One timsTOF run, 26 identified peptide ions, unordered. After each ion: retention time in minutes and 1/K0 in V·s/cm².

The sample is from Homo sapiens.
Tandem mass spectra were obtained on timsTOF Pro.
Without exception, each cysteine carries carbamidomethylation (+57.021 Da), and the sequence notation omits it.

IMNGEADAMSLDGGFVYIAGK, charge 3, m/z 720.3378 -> 1/K0 1.017, RT 82.0 min
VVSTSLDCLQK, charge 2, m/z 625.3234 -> 1/K0 0.938, RT 40.9 min
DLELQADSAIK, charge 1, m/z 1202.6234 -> 1/K0 1.314, RT 51.3 min
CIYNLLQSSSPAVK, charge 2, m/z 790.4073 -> 1/K0 1.064, RT 62.5 min
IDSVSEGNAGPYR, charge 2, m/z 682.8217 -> 1/K0 0.936, RT 31.5 min
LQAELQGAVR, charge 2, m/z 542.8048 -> 1/K0 0.861, RT 36.2 min
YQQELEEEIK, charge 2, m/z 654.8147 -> 1/K0 0.977, RT 39.2 min
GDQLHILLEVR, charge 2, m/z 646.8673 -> 1/K0 0.987, RT 60.6 min
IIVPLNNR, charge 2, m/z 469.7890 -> 1/K0 0.842, RT 42.5 min
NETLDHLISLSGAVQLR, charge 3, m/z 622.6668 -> 1/K0 0.920, RT 78.8 min
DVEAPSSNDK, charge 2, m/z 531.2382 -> 1/K0 0.834, RT 17.3 min
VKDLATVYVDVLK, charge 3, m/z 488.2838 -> 1/K0 0.826, RT 64.7 min
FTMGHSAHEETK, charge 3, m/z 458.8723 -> 1/K0 0.797, RT 14.2 min
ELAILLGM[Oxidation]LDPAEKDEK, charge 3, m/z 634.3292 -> 1/K0 0.912, RT 74.9 min
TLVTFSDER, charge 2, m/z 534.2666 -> 1/K0 0.892, RT 42.0 min
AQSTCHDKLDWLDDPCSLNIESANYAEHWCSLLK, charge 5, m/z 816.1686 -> 1/K0 1.005, RT 88.0 min
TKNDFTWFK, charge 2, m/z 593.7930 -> 1/K0 0.899, RT 47.4 min
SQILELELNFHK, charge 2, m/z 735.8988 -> 1/K0 1.049, RT 66.2 min
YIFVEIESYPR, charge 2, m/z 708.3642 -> 1/K0 0.995, RT 70.5 min
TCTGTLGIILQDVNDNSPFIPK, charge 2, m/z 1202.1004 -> 1/K0 1.261, RT 99.5 min
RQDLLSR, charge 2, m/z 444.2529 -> 1/K0 0.801, RT 17.3 min
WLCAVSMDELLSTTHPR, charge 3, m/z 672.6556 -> 1/K0 0.933, RT 79.4 min
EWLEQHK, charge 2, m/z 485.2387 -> 1/K0 0.827, RT 21.1 min
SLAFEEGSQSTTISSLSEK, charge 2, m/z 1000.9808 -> 1/K0 1.158, RT 58.6 min
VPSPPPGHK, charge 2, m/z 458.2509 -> 1/K0 0.805, RT 10.1 min
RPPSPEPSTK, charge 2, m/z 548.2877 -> 1/K0 0.845, RT 9.9 min